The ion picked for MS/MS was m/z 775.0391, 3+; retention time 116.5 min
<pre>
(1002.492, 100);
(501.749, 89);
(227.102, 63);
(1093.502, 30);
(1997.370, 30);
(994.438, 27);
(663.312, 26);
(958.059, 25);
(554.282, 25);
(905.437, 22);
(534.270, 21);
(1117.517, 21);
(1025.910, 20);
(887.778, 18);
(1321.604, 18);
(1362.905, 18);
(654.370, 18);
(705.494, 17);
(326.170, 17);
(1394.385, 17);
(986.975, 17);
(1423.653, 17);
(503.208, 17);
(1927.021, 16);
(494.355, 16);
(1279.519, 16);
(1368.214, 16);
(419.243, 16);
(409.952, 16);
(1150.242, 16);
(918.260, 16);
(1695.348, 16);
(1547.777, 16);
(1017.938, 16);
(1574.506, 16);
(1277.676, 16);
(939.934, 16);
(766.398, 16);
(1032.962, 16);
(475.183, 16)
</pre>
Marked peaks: y3 419.243, y4 534.270, y5 663.312, y7 905.437, y8 1002.492, y8++ 501.749, y9 1117.517, b2 227.102, b9 994.438, b10 1093.502, b12 1321.604, internal PEV 326.170, internal PEVLD 554.282
Putative peptide: EPDSEPLPEVLDPEIEDMIR
Estimated confidence: very likely, 90%
Calculated monoisotopic mass: 2322.0937 Da; Error: +0.8 ppm; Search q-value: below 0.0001; Source protein: GMP phosphodiesterase delta subunit domain-containing protein (CHLRE_07g356400v5, A8JFW5); Protein's organism: Chlamydomonas reinhardtii

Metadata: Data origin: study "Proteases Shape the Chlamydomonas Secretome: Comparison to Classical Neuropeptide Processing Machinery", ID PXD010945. The origin of the sample is Chlamydomonas reinhardtii. Proteolysis: trypsin. Instrument for these spectra: Orbitrap Fusion.